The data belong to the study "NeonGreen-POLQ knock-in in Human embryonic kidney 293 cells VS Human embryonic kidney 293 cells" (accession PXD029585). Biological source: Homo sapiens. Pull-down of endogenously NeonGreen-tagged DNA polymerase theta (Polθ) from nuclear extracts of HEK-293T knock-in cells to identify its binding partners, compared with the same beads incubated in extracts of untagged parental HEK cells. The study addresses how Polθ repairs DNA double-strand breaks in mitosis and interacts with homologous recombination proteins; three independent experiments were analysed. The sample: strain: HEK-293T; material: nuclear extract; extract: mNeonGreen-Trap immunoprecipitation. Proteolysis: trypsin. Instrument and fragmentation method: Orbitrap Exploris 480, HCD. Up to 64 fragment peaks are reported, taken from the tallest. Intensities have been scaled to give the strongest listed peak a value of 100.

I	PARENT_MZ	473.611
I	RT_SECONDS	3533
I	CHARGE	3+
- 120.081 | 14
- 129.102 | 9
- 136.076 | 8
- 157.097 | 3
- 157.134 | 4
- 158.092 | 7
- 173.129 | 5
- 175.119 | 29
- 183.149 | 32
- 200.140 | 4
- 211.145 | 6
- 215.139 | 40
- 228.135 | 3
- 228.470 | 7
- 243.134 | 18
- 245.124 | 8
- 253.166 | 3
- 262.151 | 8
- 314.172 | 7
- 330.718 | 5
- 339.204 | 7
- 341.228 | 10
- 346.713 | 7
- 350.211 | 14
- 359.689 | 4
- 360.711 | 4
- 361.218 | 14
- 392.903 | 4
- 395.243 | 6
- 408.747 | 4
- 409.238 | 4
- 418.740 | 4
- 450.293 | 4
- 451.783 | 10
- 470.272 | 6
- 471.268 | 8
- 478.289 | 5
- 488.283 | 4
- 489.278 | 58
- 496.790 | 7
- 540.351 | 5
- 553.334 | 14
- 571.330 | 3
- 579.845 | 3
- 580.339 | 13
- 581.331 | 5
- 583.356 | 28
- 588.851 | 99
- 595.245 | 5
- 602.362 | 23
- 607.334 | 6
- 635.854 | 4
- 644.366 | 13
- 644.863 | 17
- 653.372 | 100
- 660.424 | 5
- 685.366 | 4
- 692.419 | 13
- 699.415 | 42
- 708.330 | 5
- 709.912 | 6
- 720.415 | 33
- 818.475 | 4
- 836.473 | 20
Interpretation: LEALRHPIQVSR, 0.99
Theoretical neutral mass: 1417.8154 Da
Intensity explained: 84%
Bond coverage: 11 of 11
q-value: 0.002
Observed mass: 1417.811 Da
Specificity: one end was not made by the enzyme
Explained peaks: 158.09: y1-NH3 | 175.12: y1 | 183.15: internal PI-CO | 200.14: internal QV-CO | 211.15: internal PI | 215.14: a2 | 228.14: internal QV | 243.13: b2 | 245.12: y2-NH3 | 262.15: y2 | 314.17: b3 | 339.20: internal PIQ | 341.23: internal ALR | 350.21: y6++ | 360.71: b6++ | 361.22: y3 | 392.90: y10+++ | 409.24: b7++ | 418.74: y7++ | 470.27: internal EALR | 471.27: y4-H2O | 478.29: internal ALRH | 488.28: y8-NH3++ | 489.28: y4 | 496.79: y8++ | 553.33: y9++ | 579.85: y10-H2O++ | 580.34: y10-NH3++ | 583.36: b5 | 588.85: y10++ | 602.36: y5 | 644.37: y11-H2O++ | 644.86: y11-NH3++ | 653.37: y11++ | 692.42: a6 | 699.42: y6 | 709.91: p++ | 720.42: b6 | 836.47: y7